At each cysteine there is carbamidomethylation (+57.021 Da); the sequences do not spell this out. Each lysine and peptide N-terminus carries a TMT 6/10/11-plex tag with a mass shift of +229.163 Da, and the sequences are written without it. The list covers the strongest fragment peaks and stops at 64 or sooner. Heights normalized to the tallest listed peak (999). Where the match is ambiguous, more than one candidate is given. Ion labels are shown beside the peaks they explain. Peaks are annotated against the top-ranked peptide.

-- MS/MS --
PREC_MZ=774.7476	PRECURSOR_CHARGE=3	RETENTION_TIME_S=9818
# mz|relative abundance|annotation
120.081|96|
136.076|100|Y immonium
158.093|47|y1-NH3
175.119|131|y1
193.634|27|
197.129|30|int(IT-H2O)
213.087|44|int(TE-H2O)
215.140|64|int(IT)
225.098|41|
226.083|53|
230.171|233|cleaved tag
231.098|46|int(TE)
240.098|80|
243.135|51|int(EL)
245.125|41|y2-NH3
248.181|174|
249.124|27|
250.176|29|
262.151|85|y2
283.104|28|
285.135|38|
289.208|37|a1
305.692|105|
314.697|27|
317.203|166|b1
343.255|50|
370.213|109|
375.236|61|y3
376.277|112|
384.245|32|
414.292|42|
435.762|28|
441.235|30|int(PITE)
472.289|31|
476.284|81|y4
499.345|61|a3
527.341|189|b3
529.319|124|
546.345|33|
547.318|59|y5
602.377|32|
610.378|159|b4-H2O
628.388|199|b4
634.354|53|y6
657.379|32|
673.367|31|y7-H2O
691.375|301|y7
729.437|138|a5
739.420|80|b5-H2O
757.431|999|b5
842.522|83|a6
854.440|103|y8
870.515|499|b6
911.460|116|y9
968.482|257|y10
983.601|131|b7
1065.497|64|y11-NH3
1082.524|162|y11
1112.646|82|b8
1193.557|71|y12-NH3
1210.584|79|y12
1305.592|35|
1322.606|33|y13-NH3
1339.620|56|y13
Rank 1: SPITELLEQNGGYGSATLSR (0.90)
Formula: C97[13C]4H165N26[15N]O35 | Calculated monoisotopic mass: 2321.2066 Da | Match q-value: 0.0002 | Protein match: Cyclin-G-associated kinase (GAK, O14976) | Protein's organism: Homo sapiens | Neutral mass: 2321.221 Da | Residues the ladder does not order: P2-I3

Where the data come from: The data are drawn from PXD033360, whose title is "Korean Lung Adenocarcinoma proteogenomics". Sampled organism(s): Homo sapiens. The sample: material: lung tissue; clinical group: never-smoker lung adenocarcinoma without EGFR or ALK alteration; extract: tryptic peptides, high-pH reversed-phase fraction, global proteome; fraction: 4. The enzyme used for digestion was trypsin. The fragmentation method was HCD, and the measurements were made on Q Exactive.